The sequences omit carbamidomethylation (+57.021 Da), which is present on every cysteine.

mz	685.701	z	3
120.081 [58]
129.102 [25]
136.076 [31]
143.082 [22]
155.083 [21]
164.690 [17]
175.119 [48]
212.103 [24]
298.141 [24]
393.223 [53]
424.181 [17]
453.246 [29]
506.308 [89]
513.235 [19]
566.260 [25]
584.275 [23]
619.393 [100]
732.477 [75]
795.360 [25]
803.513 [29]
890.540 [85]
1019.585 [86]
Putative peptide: AASGPEAPNLQESALLIFAR
Est. probability: 0.99
Mods: none
Formula: C91H147N25O29
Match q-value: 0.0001
Stretches of unproven order: S3-E6, P8-N9, L10-Q11, F18-A19
Matched peaks: 120.081 [imm F], 143.082 [b2], 155.083 [internal GP], 175.119 [y1], 212.103 [b3-H2O], 298.141 [internal PEA], 393.223 [y3], 453.246 [internal PNLQ], 506.308 [y4], 513.235 [b6], 566.260 [b7-H2O], 584.275 [b7], 619.393 [y5], 732.477 [y6], 795.360 [b9], 803.513 [y7], 890.540 [y8], 1019.585 [y9]

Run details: Digest: trypsin. Acquisition instrument: Q Exactive.